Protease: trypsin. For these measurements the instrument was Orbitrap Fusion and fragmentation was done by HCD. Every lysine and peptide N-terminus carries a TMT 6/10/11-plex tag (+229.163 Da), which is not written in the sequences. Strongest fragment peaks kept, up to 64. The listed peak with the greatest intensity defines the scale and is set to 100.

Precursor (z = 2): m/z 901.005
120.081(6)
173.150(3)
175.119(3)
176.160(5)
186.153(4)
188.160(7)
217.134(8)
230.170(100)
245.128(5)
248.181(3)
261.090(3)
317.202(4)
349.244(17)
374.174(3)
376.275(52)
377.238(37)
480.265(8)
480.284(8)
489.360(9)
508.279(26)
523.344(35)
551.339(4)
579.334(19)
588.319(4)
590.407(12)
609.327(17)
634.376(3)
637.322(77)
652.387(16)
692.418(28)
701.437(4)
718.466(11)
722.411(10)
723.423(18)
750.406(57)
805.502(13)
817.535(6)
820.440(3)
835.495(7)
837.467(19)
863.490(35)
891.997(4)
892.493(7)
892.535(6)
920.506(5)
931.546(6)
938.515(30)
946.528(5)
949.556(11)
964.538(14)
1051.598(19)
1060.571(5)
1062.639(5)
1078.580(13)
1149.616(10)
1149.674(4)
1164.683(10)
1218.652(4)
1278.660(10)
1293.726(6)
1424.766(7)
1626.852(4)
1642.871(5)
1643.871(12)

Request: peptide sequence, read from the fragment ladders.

The precursor, m/z 901.005 with charge state 2+, has neutral mass 1799.995 Da.

Reading from the C-terminal end, the y series starts at water plus a proton (19.018):
y1 376.275: +357.257 = K(+229.16)
y2 523.344: +147.069 = F
y3 652.387: +129.043 = E
y4 723.423: +71.036 = A
y5 837.467: +114.044 = N
y6 938.515: +101.048 = T
y7 1051.598: +113.083 = L/I
y8 1164.683: +113.085 = L/I
y9 1293.726: +129.043 = E
y10 1424.766: +131.040 = M
MH+ minus the last y ion: 376.24 = F with the terminal +229.16

Stepping through the b ions from the N-terminus, beginning from a proton (1.007):
b1 377.238: +376.231 = F with the terminal +229.16
b2 508.279: +131.041 = M
b3 637.322: +129.043 = E
b4 750.406: +113.084 = L/I
b5 863.490: +113.084 = L/I
b6 964.538: +101.048 = T
b7 1078.580: +114.042 = N
b8 1149.616: +71.036 = A
b9 1278.660: +129.044 = E
Last b ion to MH+ minus water: 504.33 = maybe F + K(+229.16); order not shown

This spectrum was matched to FMELLTNAEFK, which has a computed mass of 1799.990 Da. The mass differences alone cannot distinguish L from I.

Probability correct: 99%
Peak labels:
120.08 → Imm-F
230.17 → whole tag
261.09 → internal-ME
349.24 → a1
374.17 → internal-MEL
376.28 → y1
377.24 → b1
480.28 → a2
508.28 → b2
523.34 → y2
609.33 → a3
634.38 → y3-H2O
637.32 → b3
652.39 → y3
722.41 → a4
723.42 → y4
750.41 → b4
820.44 → y5-NH3
835.50 → a5
837.47 → y5
863.49 → b5
892.00 → p-H2O²⁺
892.49 → p-NH3²⁺
920.51 → y6-H2O
938.52 → y6
946.53 → b6-H2O
964.54 → b6
1051.60 → y7
1060.57 → b7-H2O
1078.58 → b7
1149.62 → b8
1164.68 → y8
1278.66 → b9
1293.73 → y9
1424.77 → y10